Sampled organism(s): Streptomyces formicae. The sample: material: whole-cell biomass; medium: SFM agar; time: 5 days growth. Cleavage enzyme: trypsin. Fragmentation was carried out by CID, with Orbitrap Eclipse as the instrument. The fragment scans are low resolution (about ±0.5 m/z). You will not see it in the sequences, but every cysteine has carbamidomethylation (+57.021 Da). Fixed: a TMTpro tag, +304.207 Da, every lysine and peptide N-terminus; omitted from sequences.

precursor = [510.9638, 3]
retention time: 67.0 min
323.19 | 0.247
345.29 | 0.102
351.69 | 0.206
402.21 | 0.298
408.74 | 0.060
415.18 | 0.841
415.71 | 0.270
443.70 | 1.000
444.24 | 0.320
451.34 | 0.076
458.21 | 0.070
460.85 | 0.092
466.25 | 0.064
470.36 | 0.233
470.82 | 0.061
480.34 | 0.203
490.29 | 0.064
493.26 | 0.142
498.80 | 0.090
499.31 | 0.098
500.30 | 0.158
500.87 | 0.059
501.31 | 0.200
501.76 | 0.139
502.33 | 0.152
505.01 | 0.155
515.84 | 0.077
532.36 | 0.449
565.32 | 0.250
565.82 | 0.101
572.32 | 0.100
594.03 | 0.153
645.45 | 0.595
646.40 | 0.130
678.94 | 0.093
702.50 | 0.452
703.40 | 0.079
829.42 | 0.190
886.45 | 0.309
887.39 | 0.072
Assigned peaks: 345.29 y3, 402.21 y4, 415.18 y8^2, 443.70 y9^2, 480.34 b6^2, 500.30 y10^2, 501.31 y5, 505.01 prec-H2O^3, 515.84 b7^2, 532.36 b2, 565.32 b8^2, 572.32 y6, 594.03 b9^2, 645.45 b3, 646.40 b3+i, 678.94 b11^2, 702.50 b4, 703.40 b4+i, 829.42 y8, 886.45 y9, 887.39 y9+i
Possible identities:
* QVLGPCAVGGLR (99%)
Calculated mass: 1529.8673 Da; Error: +1.5 ppm; Explained intensity: 70%; Bonds covered: 8 of 11; Taxon: Streptomyces formicae; Precursor neutral mass: 1529.870 Da